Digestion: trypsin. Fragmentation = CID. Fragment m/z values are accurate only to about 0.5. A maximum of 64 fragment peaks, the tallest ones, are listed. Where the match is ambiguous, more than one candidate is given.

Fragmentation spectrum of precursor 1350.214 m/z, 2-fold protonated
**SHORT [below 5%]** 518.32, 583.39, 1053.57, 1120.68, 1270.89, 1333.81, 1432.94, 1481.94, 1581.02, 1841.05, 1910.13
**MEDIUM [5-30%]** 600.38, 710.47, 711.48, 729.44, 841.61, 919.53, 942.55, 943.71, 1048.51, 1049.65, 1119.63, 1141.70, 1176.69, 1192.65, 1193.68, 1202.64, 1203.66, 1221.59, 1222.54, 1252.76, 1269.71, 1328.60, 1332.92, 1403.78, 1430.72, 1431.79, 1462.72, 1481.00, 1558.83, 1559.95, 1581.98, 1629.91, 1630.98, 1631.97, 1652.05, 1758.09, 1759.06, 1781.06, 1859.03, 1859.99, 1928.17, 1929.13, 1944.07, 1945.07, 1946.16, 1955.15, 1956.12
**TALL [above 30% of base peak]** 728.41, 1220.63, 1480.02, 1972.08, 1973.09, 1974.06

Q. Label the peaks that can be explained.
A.
* 518.32 = y5
* 728.41 = y7
* 841.61 = y8
* 942.55 = y9
* 1141.70 = y11
* 1269.71 = y12
* 1480.02 = y14
* 1581.02 = y15
* 1652.05 = y16
* 1781.06 = y17
* 1910.13 = y18
* 919.53 = b8
* 1048.51 = b9
* 1119.63 = b10
* 1220.63 = b11
* 1430.72 = b13
* 1558.83 = b14
* 1629.91 = b15
* 1859.03 = b17
* 1972.08 = b18
* 1176.69 = b22^2
* 710.47 = y7-H2O
* 711.48 = y7-NH3
* 1053.57 = y10-NH3
* 1252.76 = y12-NH3
* 1202.64 = b11-H2O
* 1841.05 = b17-H2O
* 1192.65 = a11
* 1944.07 = a18
* 729.44 = y7+i
* 943.71 = y9+i
* 1049.65 = b9+i
* 1120.68 = b10+i
* 1221.59 = b11+i
* 1270.89 = y12+i
* 1431.79 = b13+i
* 1481.00 = y14+i
* 1559.95 = b14+i
* 1630.98 = b15+i
* 1859.99 = b17+i
* 1973.09 = b18+i

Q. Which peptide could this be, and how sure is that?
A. AINRMGFEEATPIQAQTIPLGLSNK
Probability: 0.99
Other contenders: nothing close

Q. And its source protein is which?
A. DEAD-box ATP-dependent RNA helicase CshA (cshA, P96614), residues 17 to 41.